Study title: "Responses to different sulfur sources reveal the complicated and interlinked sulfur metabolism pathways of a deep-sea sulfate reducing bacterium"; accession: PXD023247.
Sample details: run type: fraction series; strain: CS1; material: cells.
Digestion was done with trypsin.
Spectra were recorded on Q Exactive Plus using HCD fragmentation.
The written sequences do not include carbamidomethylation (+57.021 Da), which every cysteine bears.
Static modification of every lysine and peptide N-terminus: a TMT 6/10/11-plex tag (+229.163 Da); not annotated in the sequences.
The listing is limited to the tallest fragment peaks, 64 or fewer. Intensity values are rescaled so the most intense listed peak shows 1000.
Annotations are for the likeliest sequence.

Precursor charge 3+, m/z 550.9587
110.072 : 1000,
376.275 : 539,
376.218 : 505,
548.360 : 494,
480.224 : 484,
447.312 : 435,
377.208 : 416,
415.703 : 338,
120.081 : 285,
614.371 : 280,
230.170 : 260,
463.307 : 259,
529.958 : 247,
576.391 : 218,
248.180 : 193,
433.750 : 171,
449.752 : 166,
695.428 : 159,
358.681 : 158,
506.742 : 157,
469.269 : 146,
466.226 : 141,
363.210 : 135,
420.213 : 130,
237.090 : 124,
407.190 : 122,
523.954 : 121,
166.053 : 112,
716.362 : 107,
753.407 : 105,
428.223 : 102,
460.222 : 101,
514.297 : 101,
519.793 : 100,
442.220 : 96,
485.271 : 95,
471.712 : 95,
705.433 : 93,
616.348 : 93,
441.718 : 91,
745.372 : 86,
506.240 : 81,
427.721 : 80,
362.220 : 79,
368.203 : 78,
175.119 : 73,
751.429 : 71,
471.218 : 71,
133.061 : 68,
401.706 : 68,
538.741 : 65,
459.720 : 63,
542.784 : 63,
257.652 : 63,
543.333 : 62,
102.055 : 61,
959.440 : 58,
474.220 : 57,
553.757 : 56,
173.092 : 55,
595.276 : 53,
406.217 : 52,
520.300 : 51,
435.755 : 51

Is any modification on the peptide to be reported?
Yes, the peptide bears oxidation on M1 and dioxidation on W2.

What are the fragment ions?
[(110.072, "imm. H"), (376.275, "y1"), (377.208, "b1"), (230.170, "tag ion"), (463.307, "y2"), (576.391, "y3"), (519.793, "y7-H2O++"), (705.433, "y4"), (745.372, "b4-CH4SO"), (102.055, "imm. E"), (595.276, "b2")]

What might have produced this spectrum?
* M[Oxidation]W[Dioxidation]VDHELSK (confidence 0.90)

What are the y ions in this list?
y1, y2, y3 and y4.

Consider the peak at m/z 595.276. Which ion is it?
The ion b2 gives the peak at m/z 595.276; it corresponds to the first 2 residues (MW), charge 1+.

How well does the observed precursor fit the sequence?
Theory gives m/z 550.9569; the error is then +3.3 ppm.

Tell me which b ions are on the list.
b1 and b2.